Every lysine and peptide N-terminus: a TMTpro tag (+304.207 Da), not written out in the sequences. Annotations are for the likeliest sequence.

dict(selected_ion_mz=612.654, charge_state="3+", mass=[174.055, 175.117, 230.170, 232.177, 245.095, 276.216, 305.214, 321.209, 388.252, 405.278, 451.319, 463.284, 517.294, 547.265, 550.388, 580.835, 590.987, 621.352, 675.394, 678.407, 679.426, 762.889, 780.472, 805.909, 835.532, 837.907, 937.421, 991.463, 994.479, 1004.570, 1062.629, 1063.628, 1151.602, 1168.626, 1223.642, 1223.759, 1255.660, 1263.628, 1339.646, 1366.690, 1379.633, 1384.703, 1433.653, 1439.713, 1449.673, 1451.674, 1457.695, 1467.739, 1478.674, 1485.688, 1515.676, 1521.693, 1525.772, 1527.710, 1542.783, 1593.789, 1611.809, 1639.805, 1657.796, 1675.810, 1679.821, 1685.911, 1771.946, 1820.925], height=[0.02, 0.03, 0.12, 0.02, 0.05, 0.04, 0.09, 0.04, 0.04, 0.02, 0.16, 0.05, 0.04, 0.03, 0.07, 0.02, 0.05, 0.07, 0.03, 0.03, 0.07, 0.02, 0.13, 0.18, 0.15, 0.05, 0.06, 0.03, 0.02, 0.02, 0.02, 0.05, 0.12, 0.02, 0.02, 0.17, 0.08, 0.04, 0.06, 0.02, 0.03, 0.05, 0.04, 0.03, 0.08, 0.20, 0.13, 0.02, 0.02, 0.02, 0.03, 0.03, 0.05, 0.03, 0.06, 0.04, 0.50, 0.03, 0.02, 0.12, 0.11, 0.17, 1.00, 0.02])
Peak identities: y1 451.319 | y2 550.388 | y3 679.426 | y4 835.532 | y6 1168.626 | y7 1255.660 | y8 1384.703 | y6-NH3 1151.602 | y8-H2O 1366.690 | b2-CH4SO 517.294 | b5-CH4SO 937.421 | intact tag 305.214
Suggested sequence: M(+15.99)ESW(+31.99)DREVK
Estimated probability: 40%
Observed mass: 1834.940 Da

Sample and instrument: Species of origin: Mus musculus. Tissue pulverised in liquid nitrogen; whole-tissue lysate in Laemmli buffer or low-soluble fraction after SDS/water washes; S-Trap trypsin digestion, TMT16plex labelling, high-pH RP fractionation; nano-LC C18 on Orbitrap Fusion Lumos, positive DDA. The sample: strain: C57BL/6J; genotype: wild type; mixed in run: ages 6, 15, 24 and 30 months. enzyme=trypsin. Instrument of acquisition: Orbitrap Fusion Lumos.